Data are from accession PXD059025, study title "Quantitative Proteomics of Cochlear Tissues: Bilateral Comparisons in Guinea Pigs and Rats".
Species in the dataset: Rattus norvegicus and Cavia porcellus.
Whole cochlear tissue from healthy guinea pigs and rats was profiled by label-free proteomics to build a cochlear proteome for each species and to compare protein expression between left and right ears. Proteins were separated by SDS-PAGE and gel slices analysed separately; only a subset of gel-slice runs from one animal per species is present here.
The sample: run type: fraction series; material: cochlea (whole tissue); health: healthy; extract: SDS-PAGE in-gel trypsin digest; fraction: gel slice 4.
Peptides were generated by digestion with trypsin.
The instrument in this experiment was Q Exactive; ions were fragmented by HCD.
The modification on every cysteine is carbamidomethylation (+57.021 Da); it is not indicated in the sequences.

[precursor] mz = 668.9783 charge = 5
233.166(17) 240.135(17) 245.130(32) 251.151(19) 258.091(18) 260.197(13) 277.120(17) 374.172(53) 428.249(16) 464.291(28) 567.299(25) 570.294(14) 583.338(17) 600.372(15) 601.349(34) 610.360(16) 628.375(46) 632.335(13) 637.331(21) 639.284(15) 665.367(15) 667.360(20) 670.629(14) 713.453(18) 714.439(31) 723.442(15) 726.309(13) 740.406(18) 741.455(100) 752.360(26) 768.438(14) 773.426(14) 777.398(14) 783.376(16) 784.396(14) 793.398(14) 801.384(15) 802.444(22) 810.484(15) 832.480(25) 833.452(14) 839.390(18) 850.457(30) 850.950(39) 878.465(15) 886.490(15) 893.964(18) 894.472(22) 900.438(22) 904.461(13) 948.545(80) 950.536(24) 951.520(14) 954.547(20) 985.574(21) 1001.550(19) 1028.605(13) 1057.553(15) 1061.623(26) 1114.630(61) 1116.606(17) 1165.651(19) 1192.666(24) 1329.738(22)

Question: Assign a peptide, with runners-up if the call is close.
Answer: KGELSIIPFEITLLSPCLHMLPHLHFGLK
Probability correct: 0.99

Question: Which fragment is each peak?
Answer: y2 at 260.197, y4 at 464.291, y5 at 601.349, y6 at 714.439, y8 at 948.545, y9 at 1061.623, y10 at 1192.666, y11 at 1329.738, y11^2 at 665.367, y14^2 at 850.457, y14^3 at 567.299, y15^2 at 893.964, y18^2 at 1057.553, b4 at 428.249, b6 at 628.375, b7 at 741.455, b9 at 985.574, b10 at 1114.630, y13-NH3^2 at 793.398, b6-H2O at 610.360, b7-H2O at 723.442, a6 at 600.372, int(PF) at 245.130, int(LH) at 251.151, int(PC) at 258.091, int(FE) at 277.120, int(PFE) at 374.172, int(PHLHF) at 632.335, int(PCLHML) at 752.360, y15^2 iso1 at 894.472

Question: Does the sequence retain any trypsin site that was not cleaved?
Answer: 1 skipped, after K1.

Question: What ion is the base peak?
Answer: m/z 741.455 is identified as b7, representing the first 7 residues (KGELSII), charge 1+.